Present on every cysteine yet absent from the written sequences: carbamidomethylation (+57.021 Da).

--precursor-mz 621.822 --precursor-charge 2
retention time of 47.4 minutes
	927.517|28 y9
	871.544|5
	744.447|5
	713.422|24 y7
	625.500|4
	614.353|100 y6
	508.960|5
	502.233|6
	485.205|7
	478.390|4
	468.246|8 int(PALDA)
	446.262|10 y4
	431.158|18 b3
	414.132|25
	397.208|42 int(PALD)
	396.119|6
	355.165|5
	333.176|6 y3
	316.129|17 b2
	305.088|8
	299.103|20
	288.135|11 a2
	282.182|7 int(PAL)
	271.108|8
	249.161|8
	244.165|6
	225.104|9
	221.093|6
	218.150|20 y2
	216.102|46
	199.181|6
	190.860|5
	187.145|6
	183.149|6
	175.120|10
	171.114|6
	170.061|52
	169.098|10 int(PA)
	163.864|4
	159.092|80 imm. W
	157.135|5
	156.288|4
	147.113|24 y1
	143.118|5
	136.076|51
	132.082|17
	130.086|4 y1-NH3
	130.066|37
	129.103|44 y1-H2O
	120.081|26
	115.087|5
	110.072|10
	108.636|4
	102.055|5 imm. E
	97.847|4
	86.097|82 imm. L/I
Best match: WEDVVPALDAK
Posterior probability: 99%
Alternative assignments: nothing close
Modifications: none; Monoisotopic mass: 1241.6292 Da; Neutral mass: 1241.629 Da

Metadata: Organism: Sordaria macrospora. Recorded for this sample: genotype: wild type; medium: SWG medium. For digestion, trypsin was used. Acquisition: HCD on Q Exactive HF.